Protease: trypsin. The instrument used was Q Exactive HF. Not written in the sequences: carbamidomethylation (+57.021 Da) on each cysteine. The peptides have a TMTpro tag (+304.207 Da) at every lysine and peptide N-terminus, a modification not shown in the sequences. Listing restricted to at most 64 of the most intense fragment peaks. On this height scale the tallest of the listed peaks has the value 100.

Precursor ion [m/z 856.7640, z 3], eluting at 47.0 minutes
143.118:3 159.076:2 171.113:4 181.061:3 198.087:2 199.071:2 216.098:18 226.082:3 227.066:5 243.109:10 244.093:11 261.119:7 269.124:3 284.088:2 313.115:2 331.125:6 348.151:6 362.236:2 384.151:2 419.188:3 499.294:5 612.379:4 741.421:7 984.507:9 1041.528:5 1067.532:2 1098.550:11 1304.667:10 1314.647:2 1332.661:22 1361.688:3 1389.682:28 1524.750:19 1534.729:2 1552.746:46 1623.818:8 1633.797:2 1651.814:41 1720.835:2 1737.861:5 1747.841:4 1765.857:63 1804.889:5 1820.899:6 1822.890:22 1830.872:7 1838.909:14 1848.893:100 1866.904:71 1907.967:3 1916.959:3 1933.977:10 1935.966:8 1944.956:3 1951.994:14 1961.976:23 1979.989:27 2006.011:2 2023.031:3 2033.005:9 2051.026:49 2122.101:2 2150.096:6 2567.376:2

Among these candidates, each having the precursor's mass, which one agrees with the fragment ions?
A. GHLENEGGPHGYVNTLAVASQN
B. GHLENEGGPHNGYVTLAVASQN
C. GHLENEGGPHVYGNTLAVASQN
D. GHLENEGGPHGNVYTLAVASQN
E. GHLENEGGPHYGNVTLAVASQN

A fits best.

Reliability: 99%
Fragment annotation: 143.118 internal-AV-CO, 159.076 internal-AS, 171.113 internal-AV, 198.087 internal-NT-H2O, 216.098 internal-NT, 243.109 y(2)-H2O, 244.093 y(2)-NH3, 261.119 y(2), 331.125 y(3)-NH3, 348.151 y(3), 362.236 b(1), 419.188 y(4), 499.294 b(2), 612.379 b(3), 741.421 b(4), 984.507 b(6), 1041.528 b(7), 1098.550 b(8), 1304.667 a(10), 1314.647 b(10)-H2O, 1332.661 b(10), 1361.688 a(11), 1389.682 b(11), 1524.750 a(12), 1534.729 b(12)-H2O, 1552.746 b(12), 1623.818 a(13), 1633.797 b(13)-H2O, 1651.814 b(13), 1737.861 a(14), 1747.841 b(14)-H2O, 1765.857 b(14), 1838.909 a(15), 1848.893 b(15)-H2O, 1866.904 b(15), 1951.994 a(16), 1961.976 b(16)-H2O, 1979.989 b(16), 2023.031 a(17), 2033.005 b(17)-H2O, 2051.026 b(17), 2122.101 a(18), 2150.096 b(18)